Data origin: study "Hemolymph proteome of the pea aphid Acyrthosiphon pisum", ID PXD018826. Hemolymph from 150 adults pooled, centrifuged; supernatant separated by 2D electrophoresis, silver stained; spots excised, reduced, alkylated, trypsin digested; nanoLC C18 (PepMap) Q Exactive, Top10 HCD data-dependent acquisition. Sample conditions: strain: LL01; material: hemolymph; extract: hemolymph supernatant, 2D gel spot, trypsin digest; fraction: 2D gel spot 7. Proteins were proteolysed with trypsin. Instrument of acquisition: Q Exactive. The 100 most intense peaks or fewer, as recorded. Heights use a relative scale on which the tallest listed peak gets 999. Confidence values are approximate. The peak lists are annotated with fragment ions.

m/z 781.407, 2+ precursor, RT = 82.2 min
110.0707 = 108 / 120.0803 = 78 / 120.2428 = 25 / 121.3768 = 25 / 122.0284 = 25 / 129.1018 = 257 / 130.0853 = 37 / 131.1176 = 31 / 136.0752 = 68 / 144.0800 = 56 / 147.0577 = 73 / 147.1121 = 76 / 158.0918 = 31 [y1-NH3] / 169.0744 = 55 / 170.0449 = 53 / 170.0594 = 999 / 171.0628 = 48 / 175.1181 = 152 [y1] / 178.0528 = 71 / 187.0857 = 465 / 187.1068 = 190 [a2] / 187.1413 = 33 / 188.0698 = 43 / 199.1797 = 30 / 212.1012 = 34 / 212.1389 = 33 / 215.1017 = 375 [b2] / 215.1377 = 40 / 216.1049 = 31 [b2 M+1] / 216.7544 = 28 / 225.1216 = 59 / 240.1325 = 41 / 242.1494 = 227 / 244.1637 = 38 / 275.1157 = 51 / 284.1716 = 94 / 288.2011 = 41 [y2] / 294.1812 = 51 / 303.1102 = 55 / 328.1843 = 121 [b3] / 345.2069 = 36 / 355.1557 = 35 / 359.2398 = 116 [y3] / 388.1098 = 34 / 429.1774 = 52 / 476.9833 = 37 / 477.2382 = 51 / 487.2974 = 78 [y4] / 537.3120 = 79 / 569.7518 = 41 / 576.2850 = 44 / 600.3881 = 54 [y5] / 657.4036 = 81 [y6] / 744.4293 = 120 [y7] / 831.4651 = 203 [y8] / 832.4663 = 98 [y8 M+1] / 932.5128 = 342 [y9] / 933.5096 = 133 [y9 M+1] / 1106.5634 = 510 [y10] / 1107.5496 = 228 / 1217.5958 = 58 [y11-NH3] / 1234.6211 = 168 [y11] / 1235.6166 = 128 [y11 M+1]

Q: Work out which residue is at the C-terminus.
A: Arginine [R].

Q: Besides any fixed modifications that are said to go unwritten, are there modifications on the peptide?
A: Yes - propionamide on C5.

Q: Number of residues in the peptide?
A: A total of 14 residues.

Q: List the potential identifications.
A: DVIQC[+71.0371]TSSGLQAIR
Certainty: 0.99